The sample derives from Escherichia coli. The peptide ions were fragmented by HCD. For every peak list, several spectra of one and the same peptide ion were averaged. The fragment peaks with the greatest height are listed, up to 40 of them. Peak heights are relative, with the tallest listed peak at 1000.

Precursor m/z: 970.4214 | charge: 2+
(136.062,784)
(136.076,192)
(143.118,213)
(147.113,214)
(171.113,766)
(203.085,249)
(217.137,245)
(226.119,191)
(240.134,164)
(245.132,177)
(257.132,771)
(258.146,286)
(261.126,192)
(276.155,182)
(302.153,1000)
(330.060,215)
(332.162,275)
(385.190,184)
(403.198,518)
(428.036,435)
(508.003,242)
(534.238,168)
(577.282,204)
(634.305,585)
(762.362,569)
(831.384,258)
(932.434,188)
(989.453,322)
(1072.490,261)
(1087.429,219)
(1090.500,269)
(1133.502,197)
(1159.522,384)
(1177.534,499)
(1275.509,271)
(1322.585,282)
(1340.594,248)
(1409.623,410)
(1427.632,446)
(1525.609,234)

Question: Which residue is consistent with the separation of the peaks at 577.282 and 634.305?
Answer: Difference 57.023, in line with glycine (G) (residue mass 57.021).

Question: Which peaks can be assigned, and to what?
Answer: 147.113 y1; 276.155 y2; 577.282 y5; 634.305 y6; 762.362 y8; 1087.429 y11; 1275.509 y13; 1525.609 y15; 171.113 b2; 302.153 b3; 258.146 y2-H2O; 831.384 y9-H3PO4; 932.434 y10-H3PO4; 989.453 y11-H3PO4; 1090.500 y12-H3PO4; 1177.534 y13-H3PO4; 1340.594 y14-H3PO4; 1427.632 y15-H3PO4; 143.118 a2; 203.085 internal AM; 217.137 internal ML-CO; 245.132 internal ML; 332.162 internal MLS; 403.198 internal AMLS; 136.076 Y immonium

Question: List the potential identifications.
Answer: VAMLSYSTGTS[+79.9663]GAGSDVEK [0.90]; or VAMLSYSTGT[+79.9663]SGAGSDVEK [0.10]
The doubt is over which residue is modified.

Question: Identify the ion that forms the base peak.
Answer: m/z 302.153 is b3: the first 3 residues (VAM), charge 1+.

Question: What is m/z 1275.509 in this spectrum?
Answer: m/z 1275.509 is y13: the last 13 residues (STGTSGAGSDVEK), charge 1+.

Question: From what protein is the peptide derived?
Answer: Phosphate acetyltransferase (pta, P0A9M8), residues 586 to 604.